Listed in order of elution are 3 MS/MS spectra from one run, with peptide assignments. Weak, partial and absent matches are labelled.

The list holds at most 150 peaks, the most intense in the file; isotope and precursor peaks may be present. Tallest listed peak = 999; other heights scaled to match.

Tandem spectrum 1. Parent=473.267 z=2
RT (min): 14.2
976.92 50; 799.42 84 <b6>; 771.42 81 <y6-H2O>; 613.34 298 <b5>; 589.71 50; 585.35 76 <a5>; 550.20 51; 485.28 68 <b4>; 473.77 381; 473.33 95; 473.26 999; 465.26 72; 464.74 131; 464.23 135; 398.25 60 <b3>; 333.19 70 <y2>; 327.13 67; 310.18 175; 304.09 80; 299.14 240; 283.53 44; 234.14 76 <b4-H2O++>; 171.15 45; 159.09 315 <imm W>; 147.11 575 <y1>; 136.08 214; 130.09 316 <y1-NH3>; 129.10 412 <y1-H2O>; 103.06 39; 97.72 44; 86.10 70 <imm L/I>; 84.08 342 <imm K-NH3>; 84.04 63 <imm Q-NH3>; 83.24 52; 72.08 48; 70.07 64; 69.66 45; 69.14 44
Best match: RIQSQWK (favoured, 65%)

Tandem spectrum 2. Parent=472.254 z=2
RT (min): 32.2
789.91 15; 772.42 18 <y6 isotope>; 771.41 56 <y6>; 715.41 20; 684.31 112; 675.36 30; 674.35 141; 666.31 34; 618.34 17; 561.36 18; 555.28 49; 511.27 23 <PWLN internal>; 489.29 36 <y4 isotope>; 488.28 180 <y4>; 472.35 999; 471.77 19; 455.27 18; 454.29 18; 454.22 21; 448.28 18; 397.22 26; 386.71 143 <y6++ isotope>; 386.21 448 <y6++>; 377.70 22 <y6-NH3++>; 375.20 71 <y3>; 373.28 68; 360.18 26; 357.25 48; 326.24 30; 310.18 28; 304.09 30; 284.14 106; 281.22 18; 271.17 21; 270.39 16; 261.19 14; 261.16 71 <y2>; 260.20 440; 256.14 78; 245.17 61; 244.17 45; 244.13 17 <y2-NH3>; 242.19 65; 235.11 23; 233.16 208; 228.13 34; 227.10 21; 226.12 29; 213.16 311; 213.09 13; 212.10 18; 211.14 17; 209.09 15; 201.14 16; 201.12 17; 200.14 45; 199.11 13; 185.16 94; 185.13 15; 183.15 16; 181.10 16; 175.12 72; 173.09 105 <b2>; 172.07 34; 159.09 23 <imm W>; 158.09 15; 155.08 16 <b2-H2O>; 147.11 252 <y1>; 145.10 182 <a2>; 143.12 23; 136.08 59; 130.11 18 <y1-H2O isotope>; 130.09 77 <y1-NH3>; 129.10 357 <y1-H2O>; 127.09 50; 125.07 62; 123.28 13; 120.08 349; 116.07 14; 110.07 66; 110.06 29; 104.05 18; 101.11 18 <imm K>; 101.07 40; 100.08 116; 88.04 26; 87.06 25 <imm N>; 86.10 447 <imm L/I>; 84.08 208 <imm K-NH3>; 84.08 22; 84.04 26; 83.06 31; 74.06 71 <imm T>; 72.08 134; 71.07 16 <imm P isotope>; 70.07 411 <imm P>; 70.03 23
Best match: ATPWLNNK (probable, 95%)
PTMs: none | Cleavages seen: 5 of 7 | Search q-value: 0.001

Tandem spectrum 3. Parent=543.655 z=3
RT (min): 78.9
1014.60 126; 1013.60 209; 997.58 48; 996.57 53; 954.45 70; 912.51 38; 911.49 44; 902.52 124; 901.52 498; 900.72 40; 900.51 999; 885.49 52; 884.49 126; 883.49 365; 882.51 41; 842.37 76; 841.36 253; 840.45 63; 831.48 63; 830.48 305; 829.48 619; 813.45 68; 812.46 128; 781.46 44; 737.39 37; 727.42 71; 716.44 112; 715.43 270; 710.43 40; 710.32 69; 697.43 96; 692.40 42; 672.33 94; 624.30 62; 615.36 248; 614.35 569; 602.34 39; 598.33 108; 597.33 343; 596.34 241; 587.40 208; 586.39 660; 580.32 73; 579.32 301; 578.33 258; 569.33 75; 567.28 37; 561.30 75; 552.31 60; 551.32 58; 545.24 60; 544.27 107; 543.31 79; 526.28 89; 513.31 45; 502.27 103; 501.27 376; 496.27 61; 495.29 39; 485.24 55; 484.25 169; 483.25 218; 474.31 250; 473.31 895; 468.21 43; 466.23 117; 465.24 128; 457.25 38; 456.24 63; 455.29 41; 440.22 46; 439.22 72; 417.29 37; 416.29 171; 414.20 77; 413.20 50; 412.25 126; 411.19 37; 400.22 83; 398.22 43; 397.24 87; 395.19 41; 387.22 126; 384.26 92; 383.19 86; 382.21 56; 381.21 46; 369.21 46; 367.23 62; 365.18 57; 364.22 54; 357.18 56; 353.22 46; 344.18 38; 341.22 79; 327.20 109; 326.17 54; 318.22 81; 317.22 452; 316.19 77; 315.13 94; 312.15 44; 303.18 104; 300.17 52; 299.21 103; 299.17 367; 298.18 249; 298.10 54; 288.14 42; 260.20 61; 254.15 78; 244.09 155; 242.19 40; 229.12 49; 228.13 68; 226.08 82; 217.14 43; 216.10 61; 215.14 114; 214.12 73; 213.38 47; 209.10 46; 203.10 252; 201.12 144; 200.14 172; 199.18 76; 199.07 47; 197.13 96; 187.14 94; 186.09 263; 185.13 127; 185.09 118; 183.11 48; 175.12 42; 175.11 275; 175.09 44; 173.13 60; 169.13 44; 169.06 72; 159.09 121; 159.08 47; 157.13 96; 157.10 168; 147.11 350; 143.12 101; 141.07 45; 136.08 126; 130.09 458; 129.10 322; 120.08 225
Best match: unidentified

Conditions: The sample originates from Maribacter sp. MAR_2009_72. Experimental condition: strain: MAR_2009_72 (DSM 29384); material: cells; medium: HaHa_100V with 0.3 g/L casamino acids; treatment: galactose; dose: 2 g/L; time: harvest at OD600 0.25. Peptides were generated by digestion with trypsin. Data were collected with HCD fragmentation on Q Exactive HF.